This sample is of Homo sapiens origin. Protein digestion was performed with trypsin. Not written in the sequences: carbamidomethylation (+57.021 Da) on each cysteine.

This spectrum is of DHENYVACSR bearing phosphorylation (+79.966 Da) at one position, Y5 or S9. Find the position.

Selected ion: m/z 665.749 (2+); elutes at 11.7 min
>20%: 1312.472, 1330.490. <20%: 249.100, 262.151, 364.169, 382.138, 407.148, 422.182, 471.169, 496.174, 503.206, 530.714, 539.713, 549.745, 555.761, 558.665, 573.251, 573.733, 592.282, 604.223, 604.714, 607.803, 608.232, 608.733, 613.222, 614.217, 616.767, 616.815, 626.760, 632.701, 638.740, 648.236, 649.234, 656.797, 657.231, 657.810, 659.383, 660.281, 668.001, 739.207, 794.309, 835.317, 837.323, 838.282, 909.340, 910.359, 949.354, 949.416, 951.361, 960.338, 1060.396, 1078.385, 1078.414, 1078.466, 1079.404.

With the modification on Y5 there is a fit to y2 at 262.151, y5 at 592.282 and b5 at 739.207; with it on S9 there is not. Y5 bears the modification, and the peptide is DHENY(+79.97)VACSR.

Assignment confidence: firm, 99%
Peak annotations:
262.151,y2
422.182,y3
592.282,y5
835.317,y6
949.354,y7
1078.414,y8
539.713,y8^2
608.232,y9^2
382.138,b3
496.174,b4
739.207,b5
838.282,b6
1060.396,y8-H2O
616.767,prec-H3PO4^2
657.231,prec-NH3^2
1330.490,prec
608.733,y9^2 iso1